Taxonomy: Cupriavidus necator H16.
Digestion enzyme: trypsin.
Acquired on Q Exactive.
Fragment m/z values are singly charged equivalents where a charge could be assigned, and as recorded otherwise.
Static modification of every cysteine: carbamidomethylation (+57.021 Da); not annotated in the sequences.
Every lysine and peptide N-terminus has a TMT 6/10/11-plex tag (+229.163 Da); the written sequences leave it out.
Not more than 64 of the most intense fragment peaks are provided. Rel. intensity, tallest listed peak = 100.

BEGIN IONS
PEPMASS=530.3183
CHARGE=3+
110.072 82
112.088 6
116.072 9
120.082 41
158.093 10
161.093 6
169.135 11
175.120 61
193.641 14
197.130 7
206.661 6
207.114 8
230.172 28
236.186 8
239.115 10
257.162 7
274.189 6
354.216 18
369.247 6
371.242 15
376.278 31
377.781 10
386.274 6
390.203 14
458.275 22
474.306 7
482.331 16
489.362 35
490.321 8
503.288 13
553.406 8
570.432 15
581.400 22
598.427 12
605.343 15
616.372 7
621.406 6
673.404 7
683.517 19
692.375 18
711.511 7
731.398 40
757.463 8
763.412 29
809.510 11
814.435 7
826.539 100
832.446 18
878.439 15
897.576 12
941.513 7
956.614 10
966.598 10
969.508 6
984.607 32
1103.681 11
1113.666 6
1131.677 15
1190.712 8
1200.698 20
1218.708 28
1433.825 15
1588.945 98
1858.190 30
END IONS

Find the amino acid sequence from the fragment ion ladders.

Precursor m/z = 530.3183, charge = 3+, neutral mass = 1587.933 Da.

y series (read from the C-terminus; start 19.018, water plus a proton):
y1 175.120: +156.102 = R
y2 274.189: +99.069 = V
y3 371.242: +97.053 = P
y4 458.275: +87.033 = S
y5 605.343: +147.068 = F
y6 692.375: +87.032 = S
y7 763.412: +71.037 = A
y8 878.439: +115.027 = D
Gap between the last y ion and the whole peptide (MH+): 710.50 = an open gap

We read the b series from the N-terminus, starting from a proton (1.007):
b1 386.274: +385.267 = R with the terminal +229.16
b3 598.427: +212.153 = a gap that fits L/I + V (order open)
b4 711.511: +113.084 = L/I
b5 826.539: +115.028 = D
b6 897.576: +71.037 = A
b7 984.607: +87.031 = S
b8 1131.677: +147.070 = F
b9 1218.708: +87.031 = S
Between the last b ion and the whole peptide (MH+ - H2O): 352.22 = an open gap

That gives R[212.153 Da]LDASFSPVR; these steps do not settle the rest. Each L may be isoleucine.

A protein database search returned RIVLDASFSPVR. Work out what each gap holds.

212.153: IV, 212.152 by calculation
Its calculated mass is 1587.930 Da, and the precursor gives 1587.933.

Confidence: near certain
Peak assignments: 112.088 -> Imm-R-NH3 | 120.082 -> Imm-F | 158.093 -> y1-NH3 | 169.135 -> PV-CO internal | 175.120 -> y1 | 193.641 -> b1^2+ | 197.130 -> PV internal | 230.172 -> intact tag | 257.162 -> y2-NH3 | 274.189 -> y2 | 354.216 -> y3-NH3 | 371.242 -> y3 | 386.274 -> b1 | 458.275 -> y4 | 482.331 -> b2-NH3 | 570.432 -> a3 | 581.400 -> b3-NH3 | 598.427 -> b3 | 605.343 -> y5 | 683.517 -> a4 | 692.375 -> y6 | 711.511 -> b4 | 763.412 -> y7 | 809.510 -> b5-NH3 | 826.539 -> b5 | 878.439 -> y8 | 897.576 -> b6 | 956.614 -> a7 | 966.598 -> b7-H2O | 984.607 -> b7 | 1103.681 -> a8 | 1113.666 -> b8-H2O | 1131.677 -> b8 | 1190.712 -> a9 | 1200.698 -> b9-H2O | 1218.708 -> b9 | 1588.945 -> prec